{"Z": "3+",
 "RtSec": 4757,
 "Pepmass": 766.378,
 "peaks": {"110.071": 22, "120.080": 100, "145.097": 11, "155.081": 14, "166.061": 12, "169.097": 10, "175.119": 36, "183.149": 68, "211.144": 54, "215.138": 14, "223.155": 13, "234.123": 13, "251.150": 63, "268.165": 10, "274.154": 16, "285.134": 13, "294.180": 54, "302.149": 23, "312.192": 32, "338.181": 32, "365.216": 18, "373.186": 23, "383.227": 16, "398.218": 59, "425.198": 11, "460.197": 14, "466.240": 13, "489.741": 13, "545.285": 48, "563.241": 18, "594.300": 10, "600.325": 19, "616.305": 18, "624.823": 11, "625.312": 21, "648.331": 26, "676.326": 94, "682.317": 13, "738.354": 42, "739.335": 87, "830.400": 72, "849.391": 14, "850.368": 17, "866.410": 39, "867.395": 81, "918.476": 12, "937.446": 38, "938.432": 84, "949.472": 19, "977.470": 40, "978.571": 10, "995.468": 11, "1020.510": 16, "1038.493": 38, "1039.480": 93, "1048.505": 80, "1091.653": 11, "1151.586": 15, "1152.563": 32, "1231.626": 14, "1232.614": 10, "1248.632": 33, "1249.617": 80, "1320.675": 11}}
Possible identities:
1. LHFFMPGFAPLTAQGSQ(deam)QYR (0.80)
2. LHFFMPGFAPLTAQ(deam)GSQQYR (0.10)
3. LHFFMPGFAPLTAQGSQQ(deam)YR (0.05)
The peaks do not settle the modification site.
Taxon: Homo sapiens
Precursor neutral mass: 2296.112 Da
Marked peaks, taking the likeliest candidate: 110.071 imm(H); 120.080 imm(F); 155.081 int PG; 169.097 int AP; 175.119 y(1); 183.149 int PL-28; 211.144 int PL; 215.138 int LT; 223.155 a(2); 251.150 b(2); 285.134 int HF; 294.180 int PLT-18; 302.149 int PGF; 312.192 int PLT; 338.181 y(2); 373.186 int PGFA; 383.227 int APLT; 398.218 b(3); 425.198 y(7)-18(2+); 466.240 y(3); 545.285 b(4); 563.241 int HFFM; 616.305 y(11)-18(2+); 625.312 y(11)(2+); 648.331 a(5); 676.326 b(5); 682.317 y(5); 739.335 y(6); 830.400 b(7); 849.391 y(7)-18; 850.368 y(7)-17; 867.395 y(7); 938.432 y(8); 949.472 a(8); 977.470 b(8); 1020.510 a(9); 1039.480 y(9); 1048.505 b(9); 1152.563 y(10); 1249.617 y(11)

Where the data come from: The origin of the sample is Homo sapiens. Recorded for this sample: clinical group: histologically normal; time: adult; material: platelets; extract: SDS-PAGE gel protein fractionation; method: gel fractionation, LTQ Orbitrap Elite; fraction: 12. The peptides come from proteins digested with trypsin. Peptides were fragmented with HCD.